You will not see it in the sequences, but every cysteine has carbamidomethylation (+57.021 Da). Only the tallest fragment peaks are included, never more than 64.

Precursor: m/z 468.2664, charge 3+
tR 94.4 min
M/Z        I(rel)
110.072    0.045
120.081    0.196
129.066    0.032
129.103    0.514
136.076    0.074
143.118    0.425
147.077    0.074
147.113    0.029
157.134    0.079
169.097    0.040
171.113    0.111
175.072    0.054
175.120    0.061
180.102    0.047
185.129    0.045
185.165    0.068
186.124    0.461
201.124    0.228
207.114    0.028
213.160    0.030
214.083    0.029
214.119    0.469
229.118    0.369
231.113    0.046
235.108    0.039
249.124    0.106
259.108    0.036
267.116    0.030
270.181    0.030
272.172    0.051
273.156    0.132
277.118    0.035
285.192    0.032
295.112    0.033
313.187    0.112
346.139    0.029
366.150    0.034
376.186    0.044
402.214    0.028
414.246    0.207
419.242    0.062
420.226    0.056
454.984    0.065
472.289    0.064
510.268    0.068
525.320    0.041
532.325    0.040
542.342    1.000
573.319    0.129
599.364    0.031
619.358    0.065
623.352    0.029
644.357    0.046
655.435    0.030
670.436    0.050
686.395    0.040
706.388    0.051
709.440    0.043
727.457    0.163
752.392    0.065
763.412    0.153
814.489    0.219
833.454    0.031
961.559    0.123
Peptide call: [+43.0058]-GIVEFSGKPAARK
How sure: firm
Not ruled out: none
Mods: carbamylation on the N-terminus
Monoisotopic mass: 1401.7728 Da
Matched intensity: 64%
Bond coverage: 8 of 12
Neutral mass: 1401.777 Da
Order not fixed by the main ion series: G1-I2, P9-R12
Labelled peaks: 120.081 is imm. F, 129.103 is y(1)-H2O, 147.113 is y(1), 169.097 is internal-PA, 185.165 is internal-IV-CO, 186.124 is a(2), 201.124 is internal-VE-CO, 207.114 is internal-FS-CO, 213.160 is internal-IV, 214.119 is b(2), 229.118 is internal-VE, 235.108 is internal-FS, 249.124 is internal-EF-CO, 259.108 is internal-EF-H2O, 273.156 is internal-SGK, 277.118 is internal-EF, 285.192 is a(3), 313.187 is b(3), 376.186 is internal-VEF, 420.226 is internal-FSGK, 525.320 is y(5)-NH3, 542.342 is y(5), 670.436 is y(6), 727.457 is y(7), 814.489 is y(8), 961.559 is y(9)

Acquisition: Taxonomy: Homo sapiens. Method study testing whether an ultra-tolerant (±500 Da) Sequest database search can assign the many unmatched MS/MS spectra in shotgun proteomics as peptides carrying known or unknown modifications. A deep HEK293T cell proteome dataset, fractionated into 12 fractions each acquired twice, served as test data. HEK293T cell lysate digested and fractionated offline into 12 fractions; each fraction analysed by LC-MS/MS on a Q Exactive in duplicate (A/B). Digestion: trypsin. Precursors were fragmented using HCD.